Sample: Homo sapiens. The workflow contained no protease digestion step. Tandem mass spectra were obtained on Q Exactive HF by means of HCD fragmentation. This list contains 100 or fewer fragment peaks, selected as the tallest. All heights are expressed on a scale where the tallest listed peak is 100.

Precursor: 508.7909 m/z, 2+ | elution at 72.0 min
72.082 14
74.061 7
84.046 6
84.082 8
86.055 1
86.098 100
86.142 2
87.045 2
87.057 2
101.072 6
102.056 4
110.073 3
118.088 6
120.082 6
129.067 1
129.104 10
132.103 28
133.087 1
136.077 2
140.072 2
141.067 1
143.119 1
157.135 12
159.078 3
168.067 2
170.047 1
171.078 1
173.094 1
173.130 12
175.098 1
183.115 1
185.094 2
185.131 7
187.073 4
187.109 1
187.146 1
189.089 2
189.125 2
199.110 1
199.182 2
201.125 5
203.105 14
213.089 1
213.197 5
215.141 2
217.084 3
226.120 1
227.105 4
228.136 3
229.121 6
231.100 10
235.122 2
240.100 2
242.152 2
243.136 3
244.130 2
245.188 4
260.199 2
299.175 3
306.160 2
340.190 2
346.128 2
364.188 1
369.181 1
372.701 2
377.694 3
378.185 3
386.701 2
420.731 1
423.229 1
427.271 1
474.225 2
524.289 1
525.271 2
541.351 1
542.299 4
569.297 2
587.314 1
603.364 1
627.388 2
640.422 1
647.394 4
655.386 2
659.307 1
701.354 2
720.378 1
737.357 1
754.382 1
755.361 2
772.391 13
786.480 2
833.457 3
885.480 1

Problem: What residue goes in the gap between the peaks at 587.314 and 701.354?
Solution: The distance between the peaks is 114.040, which fits the residue mass of asparagine (N), 114.043.

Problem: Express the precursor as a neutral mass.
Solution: Subtract 1.00728 from the m/z and multiply the result by 2: 1015.567 Da.

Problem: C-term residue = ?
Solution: L/I = leucine or isoleucine.

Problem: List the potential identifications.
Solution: TEDKINALI
Assignment confidence: high, 99%

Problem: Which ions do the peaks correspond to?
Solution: {"a1+": 74.061, "Imm-E-H2O": 84.046, "Imm-K-NH3": 84.082, "Imm-L/I": 86.098, "Imm-N": 87.057, "Imm-E": 102.056, "y1+": 132.103, "int. AL-CO": 157.135, "int. AL": 185.131, "a2+": 203.105, "b2-H2O+": 213.089, "int. IN": 228.136, "b2+": 231.100, "int. DK": 244.130, "y2+": 245.188, "int. INA": 299.175, "b3+": 346.128, "b7-H2O++": 377.694, "b7-NH3++": 378.185, "b7++": 386.701, "int. KINA": 427.271, "b4+": 474.225, "b5-H2O+": 569.297, "b5+": 587.314, "b6+": 701.354, "b7-H2O+": 754.382, "b7-NH3+": 755.361, "b7+": 772.391, "y7+": 786.480, "b8+": 885.480}

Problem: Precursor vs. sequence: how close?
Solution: With a calculated m/z of 508.7848, the error comes to +12.1 ppm.

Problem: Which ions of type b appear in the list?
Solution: b2, b3, b4, b5, b6, b7 and b8.

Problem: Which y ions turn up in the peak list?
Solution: y1, y2 and y7.

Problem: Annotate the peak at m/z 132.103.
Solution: Assignment for m/z 132.103: y1+, i.e. the last residue (I), charge 1+.